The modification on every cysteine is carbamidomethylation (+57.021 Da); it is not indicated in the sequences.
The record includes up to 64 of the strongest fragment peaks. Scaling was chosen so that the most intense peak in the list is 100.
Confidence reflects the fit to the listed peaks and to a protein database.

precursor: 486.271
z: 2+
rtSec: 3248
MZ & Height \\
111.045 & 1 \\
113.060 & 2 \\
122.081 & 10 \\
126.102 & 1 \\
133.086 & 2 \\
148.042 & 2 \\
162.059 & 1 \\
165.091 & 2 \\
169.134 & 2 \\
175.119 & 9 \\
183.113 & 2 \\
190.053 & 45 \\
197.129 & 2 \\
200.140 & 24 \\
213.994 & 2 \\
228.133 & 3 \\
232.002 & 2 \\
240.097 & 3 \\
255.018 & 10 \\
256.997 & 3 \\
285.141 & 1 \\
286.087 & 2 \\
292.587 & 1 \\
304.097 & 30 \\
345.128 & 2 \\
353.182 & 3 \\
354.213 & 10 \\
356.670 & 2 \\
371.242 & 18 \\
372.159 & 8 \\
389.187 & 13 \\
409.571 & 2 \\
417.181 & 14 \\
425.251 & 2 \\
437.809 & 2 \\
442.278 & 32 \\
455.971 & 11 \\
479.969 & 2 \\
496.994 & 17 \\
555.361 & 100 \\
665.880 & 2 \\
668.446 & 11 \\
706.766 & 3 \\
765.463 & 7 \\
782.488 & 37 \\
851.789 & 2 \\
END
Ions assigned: 175.119 [y1], 371.242 [y3], 442.278 [y4], 555.361 [y5], 668.446 [y6], 782.488 [y7], 190.053 [b1], 304.097 [b2], 417.181 [b3], 354.213 [y3-17], 425.251 [y4-17], 765.463 [y7-17], 240.097 [b2-64], 286.087 [b2-18], 353.182 [b3-64], 162.059 [a1], 389.187 [a3], 169.134 [int. PV-28], 197.129 [int. PV], 200.140 [int. NI-28], 228.133 [int. NI]
Possible peptides:
1. [+42.0106]-M[+15.9949]NILAPVR [99%]
Elemental formula: C42H74N12O12S
Intensity explained: 80%
Cleavages seen: 6 of 7
Precursor neutral mass: 970.527 Da

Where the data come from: Sample from Homo sapiens. Protease for the digest: trypsin. Fragmentation: HCD.